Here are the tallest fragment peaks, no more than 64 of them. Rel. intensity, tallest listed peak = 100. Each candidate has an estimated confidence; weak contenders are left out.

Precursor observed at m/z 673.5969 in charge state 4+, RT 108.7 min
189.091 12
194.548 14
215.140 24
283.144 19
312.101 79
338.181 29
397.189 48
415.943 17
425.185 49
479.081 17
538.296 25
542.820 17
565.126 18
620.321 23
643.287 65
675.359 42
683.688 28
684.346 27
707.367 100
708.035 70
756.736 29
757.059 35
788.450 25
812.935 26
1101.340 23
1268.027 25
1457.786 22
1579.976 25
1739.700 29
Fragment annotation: {"y2": 338.181, "y4": 538.296, "y5": 675.359, "y6": 788.450, "y14++": 812.935, "y18+++": 683.688, "y19+++": 707.367, "b3": 312.101, "b4": 425.185, "b6": 643.287, "a4": 397.189}
Ranked matches:
1. C[Pyro-carbamidomethyl]APLFAGTEHHASLIDSLLHTVYR	40%
Neutral mass: 2690.358 Da

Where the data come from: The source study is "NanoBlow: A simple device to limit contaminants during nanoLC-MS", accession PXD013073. This one is from Mus musculus. Conditions of this sample: material: brain tryptic digest; dose: 100 ng peptide injected. Enzyme used for proteolysis: trypsin. The mass spectrometer used was Q Exactive, with HCD as the fragmentation method.